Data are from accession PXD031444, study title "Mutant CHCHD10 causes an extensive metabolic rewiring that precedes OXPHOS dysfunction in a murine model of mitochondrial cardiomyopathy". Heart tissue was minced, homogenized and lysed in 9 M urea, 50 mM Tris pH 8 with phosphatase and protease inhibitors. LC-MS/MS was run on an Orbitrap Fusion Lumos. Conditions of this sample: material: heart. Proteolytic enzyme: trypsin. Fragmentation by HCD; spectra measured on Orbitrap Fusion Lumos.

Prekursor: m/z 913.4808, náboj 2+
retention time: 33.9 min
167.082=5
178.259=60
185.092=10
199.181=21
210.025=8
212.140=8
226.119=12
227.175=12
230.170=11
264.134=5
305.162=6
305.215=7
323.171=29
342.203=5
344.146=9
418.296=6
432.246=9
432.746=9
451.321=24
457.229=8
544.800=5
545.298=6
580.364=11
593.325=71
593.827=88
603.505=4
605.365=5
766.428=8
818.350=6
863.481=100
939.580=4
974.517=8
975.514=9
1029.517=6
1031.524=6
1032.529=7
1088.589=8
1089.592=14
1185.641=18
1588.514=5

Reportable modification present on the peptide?
Yes, specifically a TMTpro tag on K14.

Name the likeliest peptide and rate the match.
ILDDPSPPQPGEEK(+304.21) 99%

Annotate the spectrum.
y5 863.481; y8++ iso1 593.827; y8++ 593.325; int. PPQ 323.171; y1 451.321; a2 199.181; y8 1185.641; int. PQ 226.119; b2 227.175; y2 580.364; int. PS 185.092; int. LDD 344.146; y6-NH3 iso1 975.514; b4 457.229; y4 766.428; y7 1088.589; y6-NH3 974.517; whole tag 305.215; y7++ iso1 545.298; b3 342.203; int. PS-H2O 167.082; y7++ 544.800

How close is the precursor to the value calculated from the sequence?
Calculated m/z: 913.4788; error: +2.2 ppm.

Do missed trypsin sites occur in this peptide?
None present.

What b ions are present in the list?
b2, b3 and b4.

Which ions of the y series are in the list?
y1, y2, y4, y5, y7 and y8.